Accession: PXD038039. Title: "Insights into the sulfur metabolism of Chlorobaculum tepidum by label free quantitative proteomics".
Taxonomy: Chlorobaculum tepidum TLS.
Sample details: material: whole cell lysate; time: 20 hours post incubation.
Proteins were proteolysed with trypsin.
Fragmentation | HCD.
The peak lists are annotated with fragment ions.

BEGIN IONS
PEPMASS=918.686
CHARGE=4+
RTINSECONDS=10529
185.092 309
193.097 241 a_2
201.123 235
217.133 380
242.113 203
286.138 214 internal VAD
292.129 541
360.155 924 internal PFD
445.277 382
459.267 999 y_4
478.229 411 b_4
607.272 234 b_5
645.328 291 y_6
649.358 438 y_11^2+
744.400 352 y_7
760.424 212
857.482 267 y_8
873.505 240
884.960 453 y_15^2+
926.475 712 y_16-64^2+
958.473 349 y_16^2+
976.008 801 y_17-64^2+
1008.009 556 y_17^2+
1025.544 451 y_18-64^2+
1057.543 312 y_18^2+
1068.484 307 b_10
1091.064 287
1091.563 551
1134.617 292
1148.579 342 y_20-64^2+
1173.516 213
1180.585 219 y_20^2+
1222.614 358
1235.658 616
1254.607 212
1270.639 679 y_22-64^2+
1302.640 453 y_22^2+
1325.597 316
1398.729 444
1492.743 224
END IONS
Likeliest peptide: GYKEEGTTTTPFDMVVM(+15.99)NELDRFHLVADVANR (prob. 90%)
Calculated mass: 3670.7396 Da
Explained intensity: 62%
Bond coverage: 13 of 31
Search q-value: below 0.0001
From protein: Probable phosphoketolase (CT1524, Q8KCA0)
Location: 717-748
Taxon: Chlorobaculum tepidum
Measured neutral mass: 3670.715 Da
Order not shown by the fragments: G1-E4, G6-T10, P11-F12, D13-M14, N18-D21, R22-H24, A27-D28, V29-R32